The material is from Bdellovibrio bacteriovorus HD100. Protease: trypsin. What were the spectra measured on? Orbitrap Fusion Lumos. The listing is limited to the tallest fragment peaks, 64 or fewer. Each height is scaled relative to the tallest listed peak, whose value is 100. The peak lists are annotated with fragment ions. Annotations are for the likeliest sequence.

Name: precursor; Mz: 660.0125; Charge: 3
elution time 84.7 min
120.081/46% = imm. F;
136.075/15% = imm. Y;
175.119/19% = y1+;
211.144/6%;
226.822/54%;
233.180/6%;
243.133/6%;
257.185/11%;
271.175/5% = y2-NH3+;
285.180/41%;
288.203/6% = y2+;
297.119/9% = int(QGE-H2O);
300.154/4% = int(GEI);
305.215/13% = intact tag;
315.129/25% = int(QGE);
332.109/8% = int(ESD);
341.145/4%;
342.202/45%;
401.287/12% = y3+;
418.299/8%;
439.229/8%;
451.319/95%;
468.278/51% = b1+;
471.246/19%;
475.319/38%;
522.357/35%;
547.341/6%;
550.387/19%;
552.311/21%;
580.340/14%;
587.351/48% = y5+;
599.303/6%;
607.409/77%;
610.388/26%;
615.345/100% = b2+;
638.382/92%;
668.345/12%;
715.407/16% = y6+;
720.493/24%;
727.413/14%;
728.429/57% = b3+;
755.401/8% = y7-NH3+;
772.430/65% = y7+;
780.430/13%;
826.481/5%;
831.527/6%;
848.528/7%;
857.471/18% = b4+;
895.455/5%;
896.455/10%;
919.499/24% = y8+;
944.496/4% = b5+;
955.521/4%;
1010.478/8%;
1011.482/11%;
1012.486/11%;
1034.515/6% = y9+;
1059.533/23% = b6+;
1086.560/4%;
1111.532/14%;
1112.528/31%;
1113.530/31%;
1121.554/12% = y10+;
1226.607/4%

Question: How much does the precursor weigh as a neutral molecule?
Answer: 1977.016 Da, calculated as (m/z − 1.00728) × 3.

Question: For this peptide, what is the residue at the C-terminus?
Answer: Arginine, i.e. R.

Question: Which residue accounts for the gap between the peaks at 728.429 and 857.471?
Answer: Taking the difference yields 129.042, in agreement with glutamate (E), residue mass 129.043.

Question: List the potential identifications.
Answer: [TMTpro]-YFLESDFGQGEILR, probability 99%